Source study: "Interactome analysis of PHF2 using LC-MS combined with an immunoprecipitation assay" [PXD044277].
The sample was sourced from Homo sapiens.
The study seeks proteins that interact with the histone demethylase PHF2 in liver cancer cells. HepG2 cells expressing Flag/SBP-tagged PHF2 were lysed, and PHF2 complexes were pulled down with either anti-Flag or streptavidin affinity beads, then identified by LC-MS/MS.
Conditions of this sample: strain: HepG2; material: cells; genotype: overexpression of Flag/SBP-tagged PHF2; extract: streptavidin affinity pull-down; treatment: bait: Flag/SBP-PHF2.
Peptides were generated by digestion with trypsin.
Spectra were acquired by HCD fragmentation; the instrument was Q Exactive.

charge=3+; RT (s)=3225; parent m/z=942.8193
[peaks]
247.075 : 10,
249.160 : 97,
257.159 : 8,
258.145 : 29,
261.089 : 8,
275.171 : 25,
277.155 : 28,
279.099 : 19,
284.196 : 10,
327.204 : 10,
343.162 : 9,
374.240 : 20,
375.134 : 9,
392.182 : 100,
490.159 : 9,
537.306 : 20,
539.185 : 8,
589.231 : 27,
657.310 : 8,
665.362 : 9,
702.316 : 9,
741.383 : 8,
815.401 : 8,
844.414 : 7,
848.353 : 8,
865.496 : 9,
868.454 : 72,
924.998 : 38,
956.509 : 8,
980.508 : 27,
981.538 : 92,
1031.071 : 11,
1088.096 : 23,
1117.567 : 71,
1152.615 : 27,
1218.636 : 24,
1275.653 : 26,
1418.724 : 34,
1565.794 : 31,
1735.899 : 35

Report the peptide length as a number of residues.
24 residues.

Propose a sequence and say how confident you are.
IYDMENVLLGLFSTIHDSIQYVQK - 99%

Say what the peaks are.
int DM (247.075); a2 (249.160); y2-H2O (257.159); y2-NH3 (258.145); int ME (261.089); y2 (275.171); b2 (277.155); int YD (279.099); int LLG (284.196); int NVL (327.204); int ENV (343.162); y3 (374.240); int MEN (375.134); b3 (392.182); int DMEN (490.159); y4 (537.306); y5 (665.362); b7-NH3 (848.353); y15 2+ (868.454); y16 2+ (924.998); y8 (980.508); y17 2+ (981.538); y18 2+ (1031.071); y19 2+ (1088.096); y9 (1117.567); y20 2+ (1152.615); y22 2+ (1275.653); y12 (1418.724); y13 (1565.794); y15 (1735.899)

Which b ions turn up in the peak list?
b2 and b3.

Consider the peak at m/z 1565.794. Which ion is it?
You are looking at y13 at m/z 1565.794, which corresponds to the last 13 residues (FSTIHDSIQYVQK), charge 1+.

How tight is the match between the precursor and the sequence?
Calculated m/z: 942.8176; error: +1.8 ppm.

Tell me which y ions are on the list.
y2, y3, y4, y5, y8, y9, y12, y13, y15, y16, y17, y18, y19, y20 and y22.